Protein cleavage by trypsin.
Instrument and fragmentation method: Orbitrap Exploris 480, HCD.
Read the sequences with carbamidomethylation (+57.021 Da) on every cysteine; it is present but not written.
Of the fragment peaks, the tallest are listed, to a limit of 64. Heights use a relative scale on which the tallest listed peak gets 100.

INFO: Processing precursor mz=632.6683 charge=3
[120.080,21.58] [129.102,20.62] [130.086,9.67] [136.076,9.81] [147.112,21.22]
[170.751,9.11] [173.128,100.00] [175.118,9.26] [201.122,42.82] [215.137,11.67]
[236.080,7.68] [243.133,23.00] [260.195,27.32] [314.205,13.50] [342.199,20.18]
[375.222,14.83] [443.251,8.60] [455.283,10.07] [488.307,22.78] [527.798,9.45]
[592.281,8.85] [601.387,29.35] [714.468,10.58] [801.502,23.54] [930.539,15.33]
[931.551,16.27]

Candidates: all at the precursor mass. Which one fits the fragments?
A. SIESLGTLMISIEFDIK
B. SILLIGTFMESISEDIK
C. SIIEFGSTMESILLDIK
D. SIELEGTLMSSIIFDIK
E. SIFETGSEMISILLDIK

Candidate C. How many b and y ions does each candidate match? 4 for A, 5 for B, 11 for C, 5 for D and 8 for E.

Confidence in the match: 99%
Explained peaks:
147.112	y1
260.195	y2
375.222	y3
488.307	y4
601.387	y5
714.468	y6
801.502	y7
930.539	y8
201.122	b2
314.205	b3
443.251	b4
129.102	y1-18
130.086	y1-17
173.128	a2
215.137	IE-28 internal
243.133	IE internal
342.199	LLD internal
455.283	ILLD internal
120.080	immonium F